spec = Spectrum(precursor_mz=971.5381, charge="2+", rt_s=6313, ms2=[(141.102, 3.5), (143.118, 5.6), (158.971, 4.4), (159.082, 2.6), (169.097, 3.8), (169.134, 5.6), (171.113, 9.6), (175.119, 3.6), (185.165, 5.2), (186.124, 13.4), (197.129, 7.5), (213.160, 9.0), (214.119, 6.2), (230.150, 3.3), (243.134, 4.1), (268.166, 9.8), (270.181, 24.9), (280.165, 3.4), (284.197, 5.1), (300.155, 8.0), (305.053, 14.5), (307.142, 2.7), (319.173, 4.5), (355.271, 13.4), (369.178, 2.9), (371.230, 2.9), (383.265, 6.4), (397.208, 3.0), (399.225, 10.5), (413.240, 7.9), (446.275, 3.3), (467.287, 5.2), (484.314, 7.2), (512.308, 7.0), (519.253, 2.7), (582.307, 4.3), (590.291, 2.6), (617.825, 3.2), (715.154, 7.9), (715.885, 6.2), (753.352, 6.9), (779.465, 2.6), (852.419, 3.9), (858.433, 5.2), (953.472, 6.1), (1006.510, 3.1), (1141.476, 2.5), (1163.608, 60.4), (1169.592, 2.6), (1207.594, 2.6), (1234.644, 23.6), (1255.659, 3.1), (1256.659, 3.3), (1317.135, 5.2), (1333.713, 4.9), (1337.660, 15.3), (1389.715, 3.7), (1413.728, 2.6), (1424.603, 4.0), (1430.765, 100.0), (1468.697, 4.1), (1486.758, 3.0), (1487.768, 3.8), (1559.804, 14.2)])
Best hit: VLGLEPVAPLTVYAAEGSR (0.99)
Modifications: none; Intensity explained: 73%; Bond coverage: 14 of 18; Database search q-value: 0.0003; Source protein: Lymphocyte activation gene 3 protein (Lag3, Q61790); Protein positions: 253-271; Precursor neutral mass: 1941.062 Da; Order not fixed by the main ion series: V1-L2, P9-L10, A15-E16, G17-S18
Peak assignments:
175.119: y1+
319.173: y3+
519.253: y5+
590.291: y6+
753.352: y7+
852.419: y8+
953.472: y9+
1163.608: y11+
582.307: y11++
1234.644: y12+
617.825: y12++
1333.713: y13+
1430.765: y14+
715.885: y14++
1559.804: y15+
213.160: b2+
270.181: b3+
383.265: b4+
512.308: b5+
779.465: b8+
1413.728: y14-NH3+
185.165: a2+
355.271: a4+
484.314: a5+
141.102: internal AP-CO
143.118: internal LG-CO
169.097: internal AP
169.134: internal PV-CO
171.113: internal LG
197.129: internal PV
243.134: internal LE
268.166: internal PVA
284.197: internal LGL
300.155: internal GLE
397.208: internal GLEP
413.240: internal LGLE

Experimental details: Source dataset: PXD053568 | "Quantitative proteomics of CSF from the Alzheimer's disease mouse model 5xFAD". The sample comes from Mus musculus. Sample conditions: material: cerebrospinal fluid. The protease here was trypsin. Spectra were recorded on Q Exactive HF using HCD fragmentation.